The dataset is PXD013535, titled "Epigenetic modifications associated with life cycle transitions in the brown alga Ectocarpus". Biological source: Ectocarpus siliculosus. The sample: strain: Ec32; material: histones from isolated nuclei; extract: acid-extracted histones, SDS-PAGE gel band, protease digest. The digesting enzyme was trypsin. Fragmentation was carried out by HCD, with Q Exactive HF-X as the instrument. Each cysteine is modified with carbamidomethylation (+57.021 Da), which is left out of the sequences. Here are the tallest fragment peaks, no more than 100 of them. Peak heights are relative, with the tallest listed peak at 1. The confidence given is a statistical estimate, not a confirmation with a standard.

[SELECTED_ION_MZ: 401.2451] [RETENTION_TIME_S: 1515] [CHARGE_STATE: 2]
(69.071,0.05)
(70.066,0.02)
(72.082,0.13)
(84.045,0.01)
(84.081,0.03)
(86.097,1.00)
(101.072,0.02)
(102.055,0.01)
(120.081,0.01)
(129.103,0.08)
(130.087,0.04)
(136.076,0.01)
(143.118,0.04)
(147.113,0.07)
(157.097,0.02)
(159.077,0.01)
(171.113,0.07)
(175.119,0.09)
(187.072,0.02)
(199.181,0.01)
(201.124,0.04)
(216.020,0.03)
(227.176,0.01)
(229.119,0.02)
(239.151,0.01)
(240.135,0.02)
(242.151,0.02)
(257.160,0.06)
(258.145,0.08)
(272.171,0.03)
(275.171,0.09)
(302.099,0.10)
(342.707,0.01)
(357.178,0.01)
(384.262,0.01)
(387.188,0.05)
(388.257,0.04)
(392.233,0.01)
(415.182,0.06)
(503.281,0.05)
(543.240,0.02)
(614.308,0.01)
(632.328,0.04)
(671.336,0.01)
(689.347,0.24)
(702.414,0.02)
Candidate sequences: {"VGTGQVIK": "90%"}
Modifications: none; Theoretical neutral mass: 800.4756 Da; Share of listed intensity explained: 55%; Bonds covered: 4 of 7; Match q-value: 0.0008; Protein match: peptidylprolyl isomerase (FKB2, D7FVA7); Protein positions: 160-167; Protein's organism: Ectocarpus siliculosus; Measured neutral mass: 800.476 Da; Stretches of unproven order: G4-I7
Peak annotations: 72.082: imm(V), 84.045: imm(Q-17), 84.081: imm(K-17), 86.097: imm(L/I), 101.072: imm(Q), 129.103: a2, 130.087: y1-17, 147.113: y1, 157.097: b2, 159.077: int GT, 240.135: b3-18, 258.145: b3, 342.707: y7-18(2+), 392.233: parent-18(2+), 702.414: y7